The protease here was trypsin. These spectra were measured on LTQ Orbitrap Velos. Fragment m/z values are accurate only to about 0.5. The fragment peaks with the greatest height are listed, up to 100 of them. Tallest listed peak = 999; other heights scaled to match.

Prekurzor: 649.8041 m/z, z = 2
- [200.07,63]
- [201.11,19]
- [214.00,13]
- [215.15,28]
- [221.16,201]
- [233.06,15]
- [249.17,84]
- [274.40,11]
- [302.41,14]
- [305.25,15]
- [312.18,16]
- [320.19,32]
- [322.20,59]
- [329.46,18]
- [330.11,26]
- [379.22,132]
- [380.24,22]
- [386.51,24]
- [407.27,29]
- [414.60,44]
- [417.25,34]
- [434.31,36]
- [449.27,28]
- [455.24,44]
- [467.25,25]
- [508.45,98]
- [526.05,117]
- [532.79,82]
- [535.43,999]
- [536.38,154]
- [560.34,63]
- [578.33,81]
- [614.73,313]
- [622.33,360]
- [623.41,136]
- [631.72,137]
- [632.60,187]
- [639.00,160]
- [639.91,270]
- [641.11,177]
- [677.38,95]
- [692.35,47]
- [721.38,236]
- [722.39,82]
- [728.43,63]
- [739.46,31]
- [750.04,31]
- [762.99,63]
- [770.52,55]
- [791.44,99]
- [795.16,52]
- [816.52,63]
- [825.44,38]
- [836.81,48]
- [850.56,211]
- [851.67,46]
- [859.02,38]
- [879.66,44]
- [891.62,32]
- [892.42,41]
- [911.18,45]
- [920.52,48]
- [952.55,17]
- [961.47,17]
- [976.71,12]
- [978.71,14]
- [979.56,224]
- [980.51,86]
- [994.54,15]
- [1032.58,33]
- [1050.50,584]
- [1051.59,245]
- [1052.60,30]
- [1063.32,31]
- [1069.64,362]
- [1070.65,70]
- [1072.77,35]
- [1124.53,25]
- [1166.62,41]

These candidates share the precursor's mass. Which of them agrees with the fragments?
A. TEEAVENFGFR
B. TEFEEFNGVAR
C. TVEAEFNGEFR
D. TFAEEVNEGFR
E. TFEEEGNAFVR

D: TFAEEVNEGFR. How many b and y ions does each candidate match? 8 for A, 1 for B, 9 for C, 17 for D and 5 for E.

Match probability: 0.99
Explained peaks:
a2+	221.16
b2+	249.17
b3+	320.19
y2+	322.20
y3+	379.22
y3+ isotope	380.24
b4+	449.27
y4+	508.45
y9++	526.05
b5-H2O+	560.34
b5+	578.33
y5+	622.33
y5+ isotope	623.41
b6+	677.38
y6+	721.38
y6+ isotope	722.39
b7+	791.44
y7+	850.56
y7+ isotope	851.67
a8+	892.42
b8+	920.52
y8-H2O+	961.47
y8+	979.56
y8+ isotope	980.51
y9-H2O+	1032.58
y9+	1050.50
y9+ isotope	1051.59
b10+	1124.53